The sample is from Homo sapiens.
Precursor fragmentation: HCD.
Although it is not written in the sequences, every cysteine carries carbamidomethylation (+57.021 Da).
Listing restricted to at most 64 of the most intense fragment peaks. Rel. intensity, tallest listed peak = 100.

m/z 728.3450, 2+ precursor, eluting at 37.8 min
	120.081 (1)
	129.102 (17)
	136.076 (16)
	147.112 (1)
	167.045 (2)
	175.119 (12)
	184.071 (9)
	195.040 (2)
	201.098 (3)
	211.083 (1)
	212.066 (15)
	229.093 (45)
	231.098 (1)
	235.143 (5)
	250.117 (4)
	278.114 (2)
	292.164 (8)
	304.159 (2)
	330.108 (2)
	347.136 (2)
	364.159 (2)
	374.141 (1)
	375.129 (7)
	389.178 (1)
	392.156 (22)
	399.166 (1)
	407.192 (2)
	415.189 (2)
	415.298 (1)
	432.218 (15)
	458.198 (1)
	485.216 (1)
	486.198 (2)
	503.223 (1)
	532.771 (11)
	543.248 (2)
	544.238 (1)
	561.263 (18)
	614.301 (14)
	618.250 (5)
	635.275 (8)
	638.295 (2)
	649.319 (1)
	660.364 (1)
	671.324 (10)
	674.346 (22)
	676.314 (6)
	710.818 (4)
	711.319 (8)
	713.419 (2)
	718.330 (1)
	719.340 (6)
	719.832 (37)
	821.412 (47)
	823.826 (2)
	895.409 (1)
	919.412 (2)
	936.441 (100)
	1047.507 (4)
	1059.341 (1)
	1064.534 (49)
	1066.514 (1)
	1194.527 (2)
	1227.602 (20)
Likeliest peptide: NNYKDFLEQER, 0.99
Modifications: none | Chemical formula: C63H94N18O22 | Calculated mass: 1454.6790 Da | Precursor mass error: -2.4 ppm | Bonds covered: 10 of 10 | Organism: Homo sapiens | Neutral mass: 1454.675 Da
Peak labels: imm. F = 120.081, imm. Y = 136.076, y1 = 175.119, a2 = 201.098, b2-H2O = 211.083, b2-NH3 = 212.066, b2 = 229.093, int(NY-CO) = 250.117, int(NY) = 278.114, int(YK) = 292.164, y2 = 304.159, a3 = 364.159, b3-H2O = 374.141, b3-NH3 = 375.129, b3 = 392.156, int(YKD) = 407.192, y3-NH3 = 415.189, y3 = 432.218, b4-NH3 = 503.223, y8^2 = 532.771, y4-H2O = 543.248, y4-NH3 = 544.238, y4 = 561.263, y9^2 = 614.301, b5-NH3 = 618.250, b5 = 635.275, y10^2 = 671.324, y5 = 674.346, p-H2O^2 = 719.340, p-NH3^2 = 719.832, y6 = 821.412, y7-NH3 = 919.412, y7 = 936.441, y8-NH3 = 1047.507, y8 = 1064.534, y9 = 1227.602